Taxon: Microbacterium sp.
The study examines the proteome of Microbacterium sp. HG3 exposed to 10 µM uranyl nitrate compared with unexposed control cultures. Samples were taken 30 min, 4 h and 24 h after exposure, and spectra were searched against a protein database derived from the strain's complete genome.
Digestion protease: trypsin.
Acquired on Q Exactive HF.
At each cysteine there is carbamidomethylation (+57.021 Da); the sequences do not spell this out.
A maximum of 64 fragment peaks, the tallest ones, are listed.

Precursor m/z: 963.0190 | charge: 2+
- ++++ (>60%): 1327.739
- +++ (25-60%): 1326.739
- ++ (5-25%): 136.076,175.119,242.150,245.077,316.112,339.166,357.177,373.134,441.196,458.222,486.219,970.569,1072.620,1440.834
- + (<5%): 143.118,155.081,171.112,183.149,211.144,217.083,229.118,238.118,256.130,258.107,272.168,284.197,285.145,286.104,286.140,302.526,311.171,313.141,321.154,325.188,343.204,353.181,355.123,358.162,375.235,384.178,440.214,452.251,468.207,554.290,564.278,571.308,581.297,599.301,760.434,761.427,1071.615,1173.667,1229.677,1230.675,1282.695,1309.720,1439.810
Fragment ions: 175.119 -> y1 | 217.083 -> a2 | 238.118 -> internal-PGT-H2O | 242.150 -> internal-AGL | 245.077 -> b2 | 256.130 -> internal-PGT | 258.107 -> internal-EAG | 284.197 -> internal-GLL | 316.112 -> b3 | 325.188 -> internal-PIGG | 355.123 -> b4-H2O | 357.177 -> internal-PGTT | 373.134 -> b4 | 375.235 -> y3 | 458.222 -> a5 | 468.207 -> b5-H2O | 486.219 -> b5 | 571.308 -> a6 | 581.297 -> b6-H2O | 599.301 -> b6 | 760.434 -> y8 | 970.569 -> y10 | 1071.615 -> y11 | 1229.677 -> y13 | 1309.720 -> y14-NH3 | 1326.739 -> y14 | 1439.810 -> y15
Shortlist:
1) DEAGLLPGTTPIGGGTILSR [almost certain]
PTMs: none | Formula: C83H141N23O29 | Calculated mass: 1924.0266 Da | Explained intensity: 50% | Bonds covered: 11 of 19 | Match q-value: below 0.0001